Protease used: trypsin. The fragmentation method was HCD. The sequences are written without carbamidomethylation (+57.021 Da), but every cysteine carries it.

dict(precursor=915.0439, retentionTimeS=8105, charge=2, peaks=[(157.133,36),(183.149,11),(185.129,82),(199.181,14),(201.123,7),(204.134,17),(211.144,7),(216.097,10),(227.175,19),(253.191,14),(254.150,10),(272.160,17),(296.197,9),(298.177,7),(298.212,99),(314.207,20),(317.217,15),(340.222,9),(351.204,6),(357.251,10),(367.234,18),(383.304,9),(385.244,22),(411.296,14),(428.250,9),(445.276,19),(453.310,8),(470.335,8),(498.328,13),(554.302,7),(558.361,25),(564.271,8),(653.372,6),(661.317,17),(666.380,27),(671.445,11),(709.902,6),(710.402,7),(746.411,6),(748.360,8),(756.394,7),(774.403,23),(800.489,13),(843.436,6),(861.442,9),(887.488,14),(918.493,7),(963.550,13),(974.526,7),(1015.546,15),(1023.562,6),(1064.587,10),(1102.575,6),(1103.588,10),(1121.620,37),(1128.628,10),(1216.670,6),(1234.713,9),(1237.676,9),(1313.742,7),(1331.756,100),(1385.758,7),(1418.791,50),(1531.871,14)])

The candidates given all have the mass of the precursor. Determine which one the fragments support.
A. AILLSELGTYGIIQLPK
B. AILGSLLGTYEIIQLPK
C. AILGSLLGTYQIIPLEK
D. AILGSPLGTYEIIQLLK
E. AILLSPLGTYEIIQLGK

AILLSPLGTYEIIQLGK, labeled E. Compare the matched b and y ions: 10 for A, 4 for B, 3 for C, 4 for D and 18 for E.

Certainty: 99%
Fragment annotation: 157.133 (a(2)), 183.149 (internal PL-CO), 185.129 (b(2)), 199.181 (internal IL-CO), 201.123 (internal LS), 204.134 (y(2)), 211.144 (internal PL), 227.175 (internal IL), 254.150 (internal LGT-H2O), 272.160 (internal LGT), 296.197 (internal LLS-H2O), 298.177 (internal LSP), 298.212 (b(3)), 314.207 (internal LLS), 317.217 (y(3)), 383.304 (a(4)), 411.296 (b(4)), 428.250 (y(4)-NH3), 445.276 (y(4)), 470.335 (a(5)), 498.328 (b(5)), 558.361 (y(5)), 661.317 (internal PLGTYE), 666.380 (y(12)++), 671.445 (y(6)), 709.902 (y(13)++), 710.402 (y(13)++ 13C), 800.489 (y(7)), 963.550 (y(8)), 1121.620 (y(10)), 1234.713 (y(11)), 1313.742 (y(12)-H2O), 1331.756 (y(12)), 1418.791 (y(13)), 1531.871 (y(14))